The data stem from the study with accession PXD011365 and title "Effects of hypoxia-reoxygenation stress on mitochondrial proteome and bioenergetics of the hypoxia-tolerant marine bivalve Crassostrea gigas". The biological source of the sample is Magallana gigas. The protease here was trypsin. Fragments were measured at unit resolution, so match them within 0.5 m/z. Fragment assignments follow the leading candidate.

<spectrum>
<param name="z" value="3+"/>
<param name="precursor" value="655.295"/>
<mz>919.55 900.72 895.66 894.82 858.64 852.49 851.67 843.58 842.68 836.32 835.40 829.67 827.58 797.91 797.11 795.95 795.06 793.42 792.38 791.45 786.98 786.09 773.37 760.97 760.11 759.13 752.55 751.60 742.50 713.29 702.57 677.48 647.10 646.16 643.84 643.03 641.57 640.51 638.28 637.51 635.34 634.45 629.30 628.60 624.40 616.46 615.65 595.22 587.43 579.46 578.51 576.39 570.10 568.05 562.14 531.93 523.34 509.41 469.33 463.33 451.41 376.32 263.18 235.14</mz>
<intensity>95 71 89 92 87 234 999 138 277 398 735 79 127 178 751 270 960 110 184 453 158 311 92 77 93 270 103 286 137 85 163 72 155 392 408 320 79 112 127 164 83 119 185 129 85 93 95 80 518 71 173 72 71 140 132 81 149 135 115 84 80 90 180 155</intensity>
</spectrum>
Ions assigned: 576.39 = y4, 677.48 = y5 +T, 791.45 = y7 +GG, 919.55 = y8 +Q, 751.60 = y13++, 795.06 = y14++ +S, 851.67 = y15++ +L, 263.18 = b2 +DF, 376.32 = b3 +L, 463.33 = b4 +S, 523.34 = b9++, 587.43 = b10++ +Q, 773.37 = y7-H2O, 235.14 = a2, 792.38 = y7 isotope
Top candidate: DFLSGDHC[+57.0215]LQGGTGWWK (confidence 0.99)
Monoisotopic mass: 1962.8683 Da
Intensity explained: 34%
Bond coverage: 7 of 16
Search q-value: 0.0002
Order not fixed by the main ion series: D1-F2, G5-L9, G14-K17